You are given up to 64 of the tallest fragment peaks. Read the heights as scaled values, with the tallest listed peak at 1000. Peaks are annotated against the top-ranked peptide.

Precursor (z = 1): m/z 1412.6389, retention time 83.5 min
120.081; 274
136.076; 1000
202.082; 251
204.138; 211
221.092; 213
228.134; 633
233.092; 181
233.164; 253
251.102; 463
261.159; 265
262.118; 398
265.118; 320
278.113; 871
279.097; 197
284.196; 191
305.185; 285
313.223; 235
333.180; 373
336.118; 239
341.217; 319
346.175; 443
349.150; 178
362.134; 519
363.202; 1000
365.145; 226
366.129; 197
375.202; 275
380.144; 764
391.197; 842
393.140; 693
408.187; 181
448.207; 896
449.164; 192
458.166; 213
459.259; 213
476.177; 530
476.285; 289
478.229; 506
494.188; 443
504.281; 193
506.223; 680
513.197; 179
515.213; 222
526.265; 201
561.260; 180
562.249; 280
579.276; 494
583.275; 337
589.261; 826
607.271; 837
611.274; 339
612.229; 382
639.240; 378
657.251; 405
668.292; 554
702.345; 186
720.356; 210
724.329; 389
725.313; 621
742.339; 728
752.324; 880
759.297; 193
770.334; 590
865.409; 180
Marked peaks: b2 265.12; b3 380.14; b6 657.25; b7 770.33; y2-H2O 251.10; y3-H2O 365.15; b6-H2O 639.24; b7-H2O 752.32; b8-H2O 865.41; a7 742.34; imm(F) 120.08; imm(Y) 136.08
Sequences that fit:
#1 YTDYGGLIFNSY	fairly high
PTMs: none
Calculated monoisotopic mass: 1411.6296 Da
Error: +1.4 ppm
Bonds covered: 4 of 11
Observed mass: 1411.632 Da
Stretches of unproven order: Y1-T2, Y4-G6, I8-Y12

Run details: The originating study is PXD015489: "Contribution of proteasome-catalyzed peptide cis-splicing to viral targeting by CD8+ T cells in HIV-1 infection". The biological material was derived from Homo sapiens. Sample details: strain: C8166; material: T cell line cells; treatment: uninfected; extract: HLA class I-bound peptides (W6/32 immunoprecipitation). The spectra come from peptides that were not subjected to protease digestion. Spectra from Orbitrap Fusion Lumos.